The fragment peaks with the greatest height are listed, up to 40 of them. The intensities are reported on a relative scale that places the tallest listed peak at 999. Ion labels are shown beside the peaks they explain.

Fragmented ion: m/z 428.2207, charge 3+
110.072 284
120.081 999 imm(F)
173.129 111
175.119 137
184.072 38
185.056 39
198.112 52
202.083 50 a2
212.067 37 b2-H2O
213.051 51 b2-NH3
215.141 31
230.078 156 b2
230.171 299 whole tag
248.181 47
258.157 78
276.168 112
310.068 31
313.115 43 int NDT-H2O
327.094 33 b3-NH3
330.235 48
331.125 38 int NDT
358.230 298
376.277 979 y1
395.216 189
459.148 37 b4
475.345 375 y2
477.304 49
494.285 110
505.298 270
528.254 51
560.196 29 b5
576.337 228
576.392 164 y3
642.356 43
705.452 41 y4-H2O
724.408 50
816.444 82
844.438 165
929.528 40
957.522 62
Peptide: NDNDTFTVK[TMT6plex] (confidence 99%)
Precursor mass error: -0.1 ppm; Bond coverage: 6 of 8; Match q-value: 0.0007; Measured neutral mass: 1281.640 Da; Residues the ladder does not order: N1-D2, N3-D4

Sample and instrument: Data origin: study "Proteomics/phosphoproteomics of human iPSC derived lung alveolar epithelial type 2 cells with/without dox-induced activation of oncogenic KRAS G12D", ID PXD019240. Biological source: Homo sapiens. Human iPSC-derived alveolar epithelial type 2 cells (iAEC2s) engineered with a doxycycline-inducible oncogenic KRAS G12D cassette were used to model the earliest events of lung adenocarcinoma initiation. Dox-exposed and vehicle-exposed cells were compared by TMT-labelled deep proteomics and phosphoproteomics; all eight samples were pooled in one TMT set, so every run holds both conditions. Conditions of this sample: strain: iPSC line with NKX2-1 GFP and SFTPC tdTomato reporters; material: iPSC-derived alveolar epithelial type 2 cells; genotype: doxycycline-inducible KRAS G12D in AAVS1; extract: whole proteome; tmt mix: doxycycline vs vehicle. Enzymatic digestion was performed using trypsin. The mass spectrometer was Q Exactive HF-X. Multiply charged fragments may be listed at their singly charged m/z, since the data were charge-deconvoluted.